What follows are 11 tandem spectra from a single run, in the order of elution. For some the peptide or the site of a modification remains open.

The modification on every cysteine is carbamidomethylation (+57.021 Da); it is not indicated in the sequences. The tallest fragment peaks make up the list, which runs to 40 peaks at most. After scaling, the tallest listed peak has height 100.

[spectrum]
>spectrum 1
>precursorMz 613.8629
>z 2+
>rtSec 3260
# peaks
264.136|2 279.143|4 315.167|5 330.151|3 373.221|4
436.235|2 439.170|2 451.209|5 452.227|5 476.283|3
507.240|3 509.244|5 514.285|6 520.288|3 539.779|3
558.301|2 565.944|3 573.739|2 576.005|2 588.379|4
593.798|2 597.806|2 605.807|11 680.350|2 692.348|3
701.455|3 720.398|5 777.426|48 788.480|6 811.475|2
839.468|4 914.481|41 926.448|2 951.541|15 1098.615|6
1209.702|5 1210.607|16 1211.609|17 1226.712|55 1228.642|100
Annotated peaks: precursor = 1226.712, y8 = 951.541, y7 = 788.480, y9 = 1098.615, b4-NH3 = 509.244, y5 = 588.379, b7 = 839.468, y6 = 701.455, y8^2 = 476.283, a7 = 811.475
Leading candidate: KFYSISLIQK [good]
PTMs: none; Precursor error: +3.4 ppm; Neutral mass: 1225.711 Da; Order not fixed by the main ion series: S6-L7, I8-K10

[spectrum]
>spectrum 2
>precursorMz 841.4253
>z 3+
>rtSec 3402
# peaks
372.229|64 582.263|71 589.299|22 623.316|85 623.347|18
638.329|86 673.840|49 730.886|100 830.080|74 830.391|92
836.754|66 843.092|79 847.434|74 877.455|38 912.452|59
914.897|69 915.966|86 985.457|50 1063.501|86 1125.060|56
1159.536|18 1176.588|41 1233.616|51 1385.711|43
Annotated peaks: b14^2 = 730.886, b7-NH3 = 830.391, b9 = 1063.501, b7 = 847.434, b11 = 1233.616, b12^2 = 673.840, b13-H2O = 1385.711, b10 = 1176.588, y7 = 877.455, y11-NH3 = 1159.536
Leading candidate: KEINSQFESIGLGGANGEWTTKR [good]
PTMs: none; Precursor error: -0.8 ppm; Neutral mass: 2521.254 Da; Order not fixed by the main ion series: K1-F7, E8-S9, A15-N16, G17-R23

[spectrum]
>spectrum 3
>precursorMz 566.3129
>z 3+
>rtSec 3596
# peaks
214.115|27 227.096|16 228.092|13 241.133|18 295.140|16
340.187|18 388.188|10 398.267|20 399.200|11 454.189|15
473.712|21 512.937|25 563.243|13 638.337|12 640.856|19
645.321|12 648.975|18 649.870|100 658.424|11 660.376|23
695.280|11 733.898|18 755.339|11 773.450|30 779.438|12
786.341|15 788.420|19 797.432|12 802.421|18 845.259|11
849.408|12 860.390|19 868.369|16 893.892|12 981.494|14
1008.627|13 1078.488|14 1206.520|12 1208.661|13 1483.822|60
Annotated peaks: y11^2 = 649.870, y13 = 1483.822, y6 = 773.450, b2 = 214.115, y5 = 660.376, y11-H2O^2 = 640.856, y13-NH3^2 = 733.898, internal PEI = 340.187, b4 = 399.200
Leading candidate: NVGQPEISVILDREK [good]
PTMs: none; Precursor error: +0.8 ppm; Neutral mass: 1695.917 Da; Order not fixed by the main ion series: N1-V2, G3-Q4, P5-V9, L11-K15

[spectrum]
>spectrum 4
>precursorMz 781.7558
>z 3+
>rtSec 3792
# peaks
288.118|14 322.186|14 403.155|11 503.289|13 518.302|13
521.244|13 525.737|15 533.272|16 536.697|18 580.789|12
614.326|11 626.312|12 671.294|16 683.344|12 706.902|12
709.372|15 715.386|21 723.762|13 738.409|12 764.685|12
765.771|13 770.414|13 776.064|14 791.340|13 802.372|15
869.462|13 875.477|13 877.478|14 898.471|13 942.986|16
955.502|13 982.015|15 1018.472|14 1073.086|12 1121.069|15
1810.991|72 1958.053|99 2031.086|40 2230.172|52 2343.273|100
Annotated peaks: y17 = 1958.053, y16 = 1810.991, y20 = 2230.172, b5 = 533.272, y15^2 = 877.478, y4 = 503.289, y12^2 = 706.902
Leading candidate: ISNAFGDLLPEDKVNKVNEIK [good]
PTMs: none; Precursor error: -1.1 ppm; Neutral mass: 2342.246 Da; Order not fixed by the main ion series: S2-A4, D7-L9, P10-V17, N18-K21

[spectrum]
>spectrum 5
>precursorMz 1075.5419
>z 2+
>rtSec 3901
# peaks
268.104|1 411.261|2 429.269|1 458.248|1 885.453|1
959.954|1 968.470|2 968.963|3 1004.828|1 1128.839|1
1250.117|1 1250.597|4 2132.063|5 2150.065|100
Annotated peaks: precursor = 2150.065, b4-H2O = 411.261, y17^2 = 968.470, b4 = 429.269, y17-NH3^2 = 959.954
Leading candidate: TITISNASNVDWEDITKDK [tentative]
Neutral mass: 2149.069 Da

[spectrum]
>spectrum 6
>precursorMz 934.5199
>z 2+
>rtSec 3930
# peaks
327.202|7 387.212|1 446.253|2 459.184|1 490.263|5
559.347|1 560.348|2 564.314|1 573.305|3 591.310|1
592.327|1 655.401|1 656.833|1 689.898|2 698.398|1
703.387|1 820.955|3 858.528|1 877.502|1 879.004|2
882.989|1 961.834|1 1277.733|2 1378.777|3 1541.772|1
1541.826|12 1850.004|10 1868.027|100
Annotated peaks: precursor = 1868.027, y14 = 1541.826, b3 = 327.202, b4 = 490.263, b5-H2O = 573.305, y15^2 = 820.955, y13 = 1378.777, y12 = 1277.733, y13^2 = 689.898, y4 = 446.253, b5 = 591.310, y16^2 = 877.502, b13-NH3^2 = 703.387, y8 = 858.528, y5 = 559.347
Leading candidate: NLVYTPNAHTVVIELGK [firm]
PTMs: none; Precursor error: +2.6 ppm; Neutral mass: 1867.025 Da; Order not fixed by the main ion series: P6-H9, T10-V12, E14-K17

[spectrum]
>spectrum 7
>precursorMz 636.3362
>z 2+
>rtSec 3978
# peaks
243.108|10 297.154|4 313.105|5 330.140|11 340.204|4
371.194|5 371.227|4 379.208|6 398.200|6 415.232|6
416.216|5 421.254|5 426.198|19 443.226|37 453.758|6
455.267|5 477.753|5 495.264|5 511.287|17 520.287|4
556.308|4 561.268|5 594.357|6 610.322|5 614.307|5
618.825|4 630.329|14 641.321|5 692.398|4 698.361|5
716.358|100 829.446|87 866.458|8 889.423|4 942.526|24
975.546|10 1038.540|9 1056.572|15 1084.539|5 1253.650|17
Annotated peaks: y6 = 716.358, y7 = 829.446, b5 = 443.226, y8 = 942.526, b5-NH3 = 426.198, y9 = 1056.572, b4 = 330.140, internal GAN = 243.108, y7^2 = 415.232, y6-H2O = 698.361, b6 = 556.308
Leading candidate: SGANLISTYFAK [good]
PTMs: none; Precursor error: +1.6 ppm; Neutral mass: 1270.658 Da; Order not fixed by the main ion series: S1-A3, S7-K12

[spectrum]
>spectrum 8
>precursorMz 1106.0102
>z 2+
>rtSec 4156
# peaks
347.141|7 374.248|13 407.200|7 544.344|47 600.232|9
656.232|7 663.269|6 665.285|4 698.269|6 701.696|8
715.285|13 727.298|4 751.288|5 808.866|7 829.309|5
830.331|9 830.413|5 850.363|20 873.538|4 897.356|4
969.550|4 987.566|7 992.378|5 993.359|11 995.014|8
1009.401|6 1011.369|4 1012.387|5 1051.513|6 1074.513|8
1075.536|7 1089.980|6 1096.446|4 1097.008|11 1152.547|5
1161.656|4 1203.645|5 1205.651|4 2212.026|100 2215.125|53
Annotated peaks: y5 = 544.344, b6 = 715.285, precursor-H2O^2 = 1097.008, b6-NH3 = 698.269, b8 = 1009.401, b8-NH3 = 992.378, b7-NH3 = 829.309, y9-NH3 = 969.550, b9 = 1096.446
Leading candidate: DNQLEDMYSENQTVGINLK [tentative]
Neutral mass: 2210.006 Da

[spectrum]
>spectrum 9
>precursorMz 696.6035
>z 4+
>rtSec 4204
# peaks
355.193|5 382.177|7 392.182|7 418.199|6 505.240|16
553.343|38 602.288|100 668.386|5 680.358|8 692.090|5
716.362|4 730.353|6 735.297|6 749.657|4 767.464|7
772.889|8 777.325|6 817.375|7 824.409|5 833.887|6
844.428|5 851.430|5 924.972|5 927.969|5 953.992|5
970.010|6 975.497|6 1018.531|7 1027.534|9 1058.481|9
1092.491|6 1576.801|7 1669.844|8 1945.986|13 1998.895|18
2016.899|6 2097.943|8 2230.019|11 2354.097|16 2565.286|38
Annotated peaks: y5 = 602.288, y21 = 2565.286, y4 = 505.240, b17^2 = 1027.534, b3 = 382.177, internal YLD = 392.182, y7 = 817.375, b17-H2O^2 = 1018.531, y6 = 730.353, b16-NH3^2 = 975.497, y3 = 418.199, precursor-H2O^4 = 692.090
Leading candidate: AFYLDPEKYLVQKEEISQPSENR [good]
PTMs: none; Precursor error: +1.3 ppm; Neutral mass: 2782.385 Da; Order not fixed by the main ion series: A1-F2, L4-I16, E21-R23

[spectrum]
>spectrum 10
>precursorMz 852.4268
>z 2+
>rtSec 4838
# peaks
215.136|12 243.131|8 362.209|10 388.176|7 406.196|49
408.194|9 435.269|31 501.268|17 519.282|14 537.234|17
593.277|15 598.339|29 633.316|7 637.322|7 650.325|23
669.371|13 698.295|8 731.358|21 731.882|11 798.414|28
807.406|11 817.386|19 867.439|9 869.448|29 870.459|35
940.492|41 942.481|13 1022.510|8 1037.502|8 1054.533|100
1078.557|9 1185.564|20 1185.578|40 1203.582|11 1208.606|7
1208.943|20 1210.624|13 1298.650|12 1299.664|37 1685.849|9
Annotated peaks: y9 = 1054.533, b3 = 406.196, y8 = 940.492, y10 = 1185.578, y3 = 435.269, y4 = 598.339, y7 = 869.448, y6 = 798.414, b5 = 650.325, y12^2 = 731.358, b7-H2O = 817.386, b4-H2O = 501.268, b4 = 519.282, y5 = 669.371, a2 = 215.136, y11 = 1298.650, internal YLM = 408.194, b2 = 243.131, y9-NH3 = 1037.502
Leading candidate: EIYLMNAAEAYFLR [firm]
PTMs: none; Precursor error: +0.1 ppm; Neutral mass: 1702.839 Da; Order not fixed by the main ion series: E1-I2, F12-R14

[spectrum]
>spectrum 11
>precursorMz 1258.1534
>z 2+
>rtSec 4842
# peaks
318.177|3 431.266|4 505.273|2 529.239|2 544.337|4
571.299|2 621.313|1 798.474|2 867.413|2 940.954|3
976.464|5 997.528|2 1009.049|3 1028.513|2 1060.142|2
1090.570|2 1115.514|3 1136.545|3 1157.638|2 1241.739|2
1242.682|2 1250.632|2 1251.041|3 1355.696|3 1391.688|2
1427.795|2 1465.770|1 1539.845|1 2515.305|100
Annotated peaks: precursor = 2515.305, b9 = 976.464, y4 = 431.266, y5 = 544.337, y3 = 318.177, y19-NH3^2 = 997.528, b4 = 505.273, y14 = 1539.845
Leading candidate: IDYIDGADILANNNIEQVILNGK [tentative]
Neutral mass: 2514.292 Da

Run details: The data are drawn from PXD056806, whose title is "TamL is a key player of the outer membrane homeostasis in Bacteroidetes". The sample is from Flavobacterium johnsoniae. Recorded for this sample: medium: CYE medium. Peptides were generated by digestion with trypsin. The spectra were recorded on timsTOF Pro.